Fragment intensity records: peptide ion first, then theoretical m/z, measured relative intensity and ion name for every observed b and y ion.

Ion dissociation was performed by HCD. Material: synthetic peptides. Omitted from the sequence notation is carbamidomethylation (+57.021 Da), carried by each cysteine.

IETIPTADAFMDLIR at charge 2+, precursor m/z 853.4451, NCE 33
175.1190 = 7 (y1); 243.1339 = 48 (b2); 288.2030 = 1 (y2); 344.1816 = 56 (b3); 401.2871 = 11 (y3); 457.2657 = 1 (b4); 516.3140 = 2 (y4); 576.7896 = 1 (y10++); 625.3159 = 16 (y11++); 647.3545 = 4 (y5);
681.8579 = 1 (y12++); 794.4229 = 5 (y6); 865.4600 = 15 (y7); 980.4870 = 8 (y8); 1051.5240 = 8 (y9); 1152.5718 = 7 (y10); 1249.6245 = 100 (y11); 1362.7086 = 2 (y12); 1463.7562 = 4 (y13)

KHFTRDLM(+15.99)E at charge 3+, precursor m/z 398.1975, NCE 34
148.0604 = 100 (y1); 207.1184 = 2 (b3++); 266.1612 = 11 (b2); 295.0958 = 7 (y2); 335.6928 = 2 (b5++); 393.2063 = 70 (b6++); 413.2296 = 14 (b3); 449.7483 = 90 (b7++); 523.2660 = 12 (b8++); 785.4053 = 8 (b6);
898.4894 = 2 (b7)

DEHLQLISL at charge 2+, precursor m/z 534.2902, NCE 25
110.0706 = 1 (imm H); 132.1019 = 20 (y1); 219.1339 = 100 (y2); 245.0768 = 1 (b2); 312.1428 = 1 (b5++); 332.2180 = 4 (y3); 368.6848 = 5 (b6++); 382.1357 = 3 (b3); 425.2269 = 5 (b7++); 445.3021 = 1 (y4);
468.7429 = 15 (b8++); 495.2198 = 5 (b4); 573.3607 = 1 (y5); 623.2784 = 19 (b5); 736.3624 = 67 (b6); 849.4465 = 75 (b7); 936.4785 = 15 (b8)

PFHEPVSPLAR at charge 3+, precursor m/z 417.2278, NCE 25
175.1190 = 4 (y1); 180.1237 = 1 (y3++); 191.5973 = 1 (b3++); 228.6501 = 55 (y4++); 245.1284 = 1 (b2); 246.1561 = 7 (y2); 256.1186 = 6 (b4++); 272.1661 = 23 (y5++); 304.6450 = 76 (b5++); 321.7003 = 1 (y6++);
354.1792 = 26 (b6++); 359.2401 = 17 (y3); 370.2267 = 11 (y7++); 382.1874 = 9 (b3); 397.6952 = 22 (b7++); 446.2216 = 2 (b8++); 456.2929 = 100 (y4); 503.2774 = 1 (y9++); 511.2299 = 32 (b4); 543.3250 = 80 (y5);
576.8116 = 4 (y10++); 608.2827 = 11 (b5); 642.3933 = 5 (y6); 707.3511 = 12 (b6); 739.4461 = 5 (y7); 794.3832 = 8 (b7); 868.4887 = 1 (y8)

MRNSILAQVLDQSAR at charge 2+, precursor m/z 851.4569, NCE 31
175.1190 = 23 (y1); 246.1561 = 3 (y2); 288.1489 = 10 (b2); 333.1881 = 4 (y3); 402.1918 = 4 (b3); 457.7475 = 3 (b8++); 461.2467 = 100 (y4); 489.2238 = 4 (b4); 507.2817 = 3 (b9++); 576.2736 = 7 (y5);
602.3079 = 5 (b5); 621.3372 = 1 (b11++); 689.3577 = 8 (y6); 715.3920 = 7 (b6); 728.8824 = 1 (b13++); 785.9366 = 3 (y14++); 786.4291 = 8 (b7); 788.4261 = 7 (y7); 914.4877 = 8 (b8); 916.4847 = 9 (y8);
987.5218 = 16 (y9); 1013.5561 = 7 (b9); 1100.6058 = 16 (y10); 1126.6401 = 6 (b10); 1213.6899 = 5 (y11); 1241.6671 = 55 (b11); 1300.7219 = 6 (y12); 1369.7256 = 2 (b12); 1414.7649 = 12 (y13); 1456.7577 = 1 (b13);
1527.7948 = 3 (b14)

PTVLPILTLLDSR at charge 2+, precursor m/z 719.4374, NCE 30
199.1077 = 14 (b2); 262.1510 = 18 (y2); 298.1761 = 33 (b3); 411.2602 = 5 (b4); 514.3110 = 5 (y9++); 817.4778 = 10 (y7); 930.5618 = 6 (y8); 1027.6146 = 100 (y9); 1140.6987 = 15 (y10); 1239.7671 = 6 (y11)

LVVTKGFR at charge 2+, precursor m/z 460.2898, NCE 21
175.1190 = 2 (y1); 213.1598 = 57 (b2); 254.1555 = 1 (y4++); 304.6794 = 3 (y5++); 312.2282 = 10 (b3); 322.1874 = 1 (y2); 354.2136 = 100 (y6++); 379.2088 = 19 (y3); 403.7478 = 28 (y7++); 413.2758 = 6 (b4);
507.3038 = 11 (y4); 541.3708 = 1 (b5); 598.3923 = 1 (b6); 608.3515 = 30 (y5); 707.4199 = 54 (y6); 745.4607 = 1 (b7); 806.4883 = 2 (y7)

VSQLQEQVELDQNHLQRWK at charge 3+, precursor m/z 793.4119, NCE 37
147.1128 = 37 (y1); 187.1077 = 29 (b2); 315.1663 = 28 (b3); 489.2932 = 25 (y3); 617.3518 = 83 (y4); 730.4359 = 72 (y5); 733.8786 = 56 (y11++); 783.4128 = 24 (y12++); 867.4948 = 70 (y6); 912.4785 = 29 (b8);
981.5377 = 81 (y7); 1109.5963 = 100 (y8); 1116.5614 = 21 (b18++); 1224.6232 = 67 (y9); 1337.7073 = 52 (y10); 1466.7499 = 64 (y11)

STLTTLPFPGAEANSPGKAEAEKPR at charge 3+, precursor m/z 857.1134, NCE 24
175.1190 = 1 (y1); 189.0870 = 1 (b2); 272.1717 = 1 (y2); 302.1711 = 1 (b3); 400.2667 = 1 (y3); 403.2187 = 4 (b4); 504.2664 = 2 (b5); 529.3093 = 1 (y4); 541.8013 = 1 (y10++); 585.3173 = 1 (y11++);
600.3464 = 3 (y5); 617.3505 = 6 (b6); 642.3387 = 1 (y12++); 677.8573 = 1 (y13++); 714.4033 = 1 (b7); 729.3890 = 1 (y6); 742.3786 = 1 (y14++); 777.8972 = 1 (y15++); 800.4261 = 1 (y7); 806.4079 = 1 (y16++);
854.9343 = 15 (y17++); 861.4716 = 1 (b8); 928.4685 = 2 (y18++); 976.9949 = 100 (y19++); 1033.5369 = 10 (y20++); 1082.5953 = 1 (y10); 1084.0608 = 7 (y21++); 1134.5846 = 5 (y22++); 1169.6273 = 1 (y11); 1191.1266 = 1 (y23++);
1283.6703 = 1 (y12); 1354.7074 = 1 (y13); 1483.7500 = 1 (y14); 1708.8613 = 1 (y17)

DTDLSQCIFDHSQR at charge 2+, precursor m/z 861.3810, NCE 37
175.1190 = 20 (y1); 217.0819 = 18 (b2); 303.1775 = 7 (y2); 332.1089 = 65 (b3); 390.2096 = 21 (y3); 445.1929 = 9 (b4); 527.2685 = 100 (y4); 532.2249 = 7 (b5); 642.2954 = 24 (y5); 789.3638 = 36 (y6);
902.4479 = 19 (y7); 1062.4785 = 31 (y8); 1190.5371 = 10 (y9); 1277.5691 = 28 (y10)

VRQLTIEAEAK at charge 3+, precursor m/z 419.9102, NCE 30
147.1128 = 55 (y1); 192.6213 = 3 (b3++); 218.1499 = 67 (y2); 249.1634 = 2 (b4++); 256.1768 = 14 (b2); 299.6872 = 30 (b5++); 330.6818 = 2 (y6++); 347.1925 = 15 (y3); 384.2354 = 54 (b3); 418.2296 = 51 (y4);
497.3195 = 48 (b4); 547.2722 = 100 (y5); 579.8275 = 2 (y10++); 598.3671 = 83 (b5); 660.3563 = 50 (y6); 711.4512 = 14 (b6); 761.4039 = 9 (y7); 840.4938 = 2 (b7)

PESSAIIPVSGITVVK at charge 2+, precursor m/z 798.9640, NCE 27
147.1128 = 4 (y1); 227.1026 = 18 (b2); 246.1812 = 2 (y2); 314.1347 = 15 (b3); 401.1667 = 6 (b4); 446.2973 = 3 (y4); 472.2038 = 27 (b5); 585.2878 = 52 (b6); 616.4028 = 2 (y6); 698.3719 = 28 (b7);
703.4349 = 4 (y7); 802.5033 = 2 (y8); 899.5560 = 100 (y9); 1012.6401 = 32 (y10); 1125.7241 = 17 (y11); 1196.7612 = 7 (y12); 1283.7933 = 4 (y13); 1370.8253 = 15 (y14)

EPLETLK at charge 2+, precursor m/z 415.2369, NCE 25
147.1128 = 39 (y1); 227.1026 = 1 (b2); 260.1969 = 25 (y2); 302.1892 = 20 (y5++); 340.1867 = 1 (b3); 350.7156 = 26 (y6++); 361.2445 = 91 (y3); 490.2871 = 100 (y4); 603.3712 = 90 (y5); 700.4240 = 4 (y6)

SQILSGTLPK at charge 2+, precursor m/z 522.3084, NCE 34
147.1128 = 4 (y1); 216.0979 = 100 (b2); 244.1656 = 54 (y2); 329.1819 = 15 (b3); 357.2496 = 7 (y3); 442.2660 = 1 (b4); 458.2973 = 1 (y4); 515.3188 = 9 (y5); 602.3508 = 32 (y6); 715.4349 = 42 (y7);
828.5189 = 39 (y8)